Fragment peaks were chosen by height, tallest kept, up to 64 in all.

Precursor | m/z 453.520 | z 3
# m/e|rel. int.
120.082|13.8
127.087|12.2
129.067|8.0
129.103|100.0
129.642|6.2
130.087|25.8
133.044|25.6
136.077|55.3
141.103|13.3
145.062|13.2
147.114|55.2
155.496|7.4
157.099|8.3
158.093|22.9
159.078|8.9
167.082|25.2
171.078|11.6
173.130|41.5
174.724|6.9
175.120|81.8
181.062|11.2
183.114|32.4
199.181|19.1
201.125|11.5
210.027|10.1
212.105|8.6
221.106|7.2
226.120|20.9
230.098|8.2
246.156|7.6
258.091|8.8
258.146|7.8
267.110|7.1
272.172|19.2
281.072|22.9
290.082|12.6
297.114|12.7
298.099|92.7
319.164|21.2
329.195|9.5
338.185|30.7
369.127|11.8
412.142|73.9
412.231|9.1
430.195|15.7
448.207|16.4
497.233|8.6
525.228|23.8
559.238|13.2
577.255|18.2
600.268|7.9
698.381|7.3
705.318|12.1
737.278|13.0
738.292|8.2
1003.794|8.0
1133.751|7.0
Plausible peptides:
* C(cam)HNIPC(cam)EEGDK	99%
PTMs: carbamidomethylation on C1 and carbamidomethylation on C6
Matched intensity: 43%
Backbone bonds with an ion: 8 of 10
From protein: Gamma-interferon-inducible protein 16 (IFI16, Q16666)
Species: Homo sapiens
Precursor neutral mass: 1357.538 Da
Order not fixed by the main ion series: C1-H2, G9-D10
Fragment matches:
129.10 → y1-18
298.10 → b2
412.14 → b3
147.11 → y1
130.09 → y1-17
133.04 → a1
525.23 → b4
319.16 → y3
577.26 → y5
448.21 → y4
430.20 → y4-18
559.24 → y5-18
737.28 → y6
497.23 → a4

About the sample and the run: This one is from Homo sapiens. The sample: strain: Jurkat clone E6-1; material: cells; medium: RPMI-1640 with 10% FBS. The digest was prepared with trypsin. The measurements were made on Q Exactive. The peak lists were processed by MaxQuant, which moves fragments of known charge to their 1+ m/z.